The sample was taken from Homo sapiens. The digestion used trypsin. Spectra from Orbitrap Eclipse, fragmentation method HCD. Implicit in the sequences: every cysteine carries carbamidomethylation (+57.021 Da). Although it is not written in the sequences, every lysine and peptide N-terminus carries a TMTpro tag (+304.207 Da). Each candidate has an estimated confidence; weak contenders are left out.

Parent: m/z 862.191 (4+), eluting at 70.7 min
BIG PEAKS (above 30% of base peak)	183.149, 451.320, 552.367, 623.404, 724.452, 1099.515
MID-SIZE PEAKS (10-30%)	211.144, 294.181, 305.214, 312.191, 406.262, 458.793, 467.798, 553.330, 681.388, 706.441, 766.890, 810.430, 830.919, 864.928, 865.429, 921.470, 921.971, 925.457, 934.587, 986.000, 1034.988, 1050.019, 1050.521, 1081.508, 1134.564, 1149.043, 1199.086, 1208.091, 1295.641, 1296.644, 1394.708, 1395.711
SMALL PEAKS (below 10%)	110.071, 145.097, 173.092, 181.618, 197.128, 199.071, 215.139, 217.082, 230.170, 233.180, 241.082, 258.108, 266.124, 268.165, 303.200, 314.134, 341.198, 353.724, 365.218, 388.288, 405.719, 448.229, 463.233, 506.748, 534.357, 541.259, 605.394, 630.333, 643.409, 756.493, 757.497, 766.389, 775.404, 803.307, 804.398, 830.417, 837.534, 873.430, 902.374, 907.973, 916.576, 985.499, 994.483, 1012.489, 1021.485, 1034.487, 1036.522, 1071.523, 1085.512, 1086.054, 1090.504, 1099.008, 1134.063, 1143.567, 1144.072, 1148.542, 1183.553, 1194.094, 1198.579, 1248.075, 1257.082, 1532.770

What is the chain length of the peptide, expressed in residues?
Residue count: 25.

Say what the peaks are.
451.320: y1, 552.367: y2, 623.404: y3, 724.452: y4, 837.534: y5, 934.587: y6, 467.798: y6²⁺, 406.262: b1, 553.330: b2, 681.388: b3, 810.430: b4, 925.457: b5, 1012.489: b6, 1099.515: b7, 1295.641: b9, 1394.708: b10, 766.389: b11²⁺, 830.417: b12²⁺, 1034.487: b15²⁺, 1099.008: b16²⁺, 1148.542: b17²⁺, 534.357: y2-H2O, 605.394: y3-H2O, 303.200: y3-H2O²⁺, 706.441: y4-H2O, 353.724: y4-H2O²⁺, 916.576: y6-H2O, 458.793: y6-H2O²⁺, 994.483: b6-H2O, 1081.508: b7-H2O, 864.928: b13-H3PO4²⁺, 921.470: b14-H3PO4²⁺, 985.499: b15-H3PO4²⁺, 1050.019: b16-H3PO4²⁺, 1090.504: b16-NH3²⁺, 1183.553: b18-NH3²⁺, 1248.075: b19-NH3²⁺, 1071.523: a7, 145.097: int TA-CO, 173.092: int TA, 183.149: int PL-CO, 197.128: int PV, 199.071: int SE-H2O, 211.144: int PL, 215.139: int LT, 217.082: int SE, 258.108: int QE, 266.124: int HQ, 294.181: int PLT-H2O, 312.191: int PLT, 314.134: int SEP, 110.071: immonium H, 305.214: whole tag, 865.429: b13-H3PO4²⁺ iso1, 986.000: b15-H3PO4²⁺ iso1, 1034.988: b15²⁺ iso1, 1050.521: b16-H3PO4²⁺ iso1, 1149.043: b17²⁺ iso1, 1296.644: b9 iso1, 1395.711: b10 iso1

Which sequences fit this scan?
1. TFQEDSSPVVHQS(ph)LQEVSEPLTATK, probability 0.99

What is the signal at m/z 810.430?
m/z 810.430 is b4: the first 4 residues (TFQE), charge 1+.

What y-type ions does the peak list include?
y1, y2, y3, y4, y5 and y6.

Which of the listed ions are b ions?
b1, b2, b3, b4, b5, b6, b7, b9, b10, b11, b12, b15, b16 and b17.